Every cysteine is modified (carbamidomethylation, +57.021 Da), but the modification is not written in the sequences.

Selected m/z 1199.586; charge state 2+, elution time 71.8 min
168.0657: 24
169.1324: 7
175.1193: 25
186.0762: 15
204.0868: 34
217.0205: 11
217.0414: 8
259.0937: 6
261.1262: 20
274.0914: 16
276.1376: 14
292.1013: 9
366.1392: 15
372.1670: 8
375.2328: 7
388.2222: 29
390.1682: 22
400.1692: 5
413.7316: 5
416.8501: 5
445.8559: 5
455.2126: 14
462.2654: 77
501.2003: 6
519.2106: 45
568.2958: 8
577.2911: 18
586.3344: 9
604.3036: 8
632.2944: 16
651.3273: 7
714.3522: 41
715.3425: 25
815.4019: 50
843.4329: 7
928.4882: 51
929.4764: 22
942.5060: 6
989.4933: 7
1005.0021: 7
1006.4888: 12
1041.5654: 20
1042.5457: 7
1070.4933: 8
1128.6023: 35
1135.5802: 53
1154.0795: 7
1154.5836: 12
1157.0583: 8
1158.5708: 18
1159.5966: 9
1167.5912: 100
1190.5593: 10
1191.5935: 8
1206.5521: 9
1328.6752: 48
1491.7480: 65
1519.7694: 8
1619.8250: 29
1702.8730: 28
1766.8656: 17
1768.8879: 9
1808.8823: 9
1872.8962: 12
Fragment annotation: y1 (175.12); internal EE (259.09); b2 (261.13); internal M[Oxidation]K (276.14); y3 (375.23); b3 (390.17); b4-CH4SO (455.21); y4 (462.27); b4-H2O (501.20); b4 (519.21); b5-CH4SO (568.30); y5 (577.29); a5 (604.30); b5 (632.29); y6 (714.35); y7 (815.40); y8 (928.49); y17^2 (1005.00); b8-CH4SO (1006.49); y9 (1041.57); b8 (1070.49); y10 (1128.60); prec-H2O^2 (1190.56); y12 (1328.68); y13 (1491.75); b13-CH4SO (1519.77); y14 (1619.83); y15-CH4SO (1702.87); y15 (1766.87); b16-CH4SO (1872.90)
ID: M[Oxidation]LEEIM[Oxidation]KYEASILTHDSSIR
Est. probability: 99%
Modified residues: oxidation on M1 and oxidation on M6
Chemical formula: C102H168N26O36S2
Matched intensity: 58%
Species: Homo sapiens
Precursor neutral mass: 2397.157 Da

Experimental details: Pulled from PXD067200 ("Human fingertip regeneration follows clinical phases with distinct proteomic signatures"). Derived from Homo sapiens. Conditions of this sample: material: wound fluid; clinical group: fingertip amputation wound; treatment: silicone finger cap. The peptides come from proteins digested with trypsin. The data come from Q Exactive HF.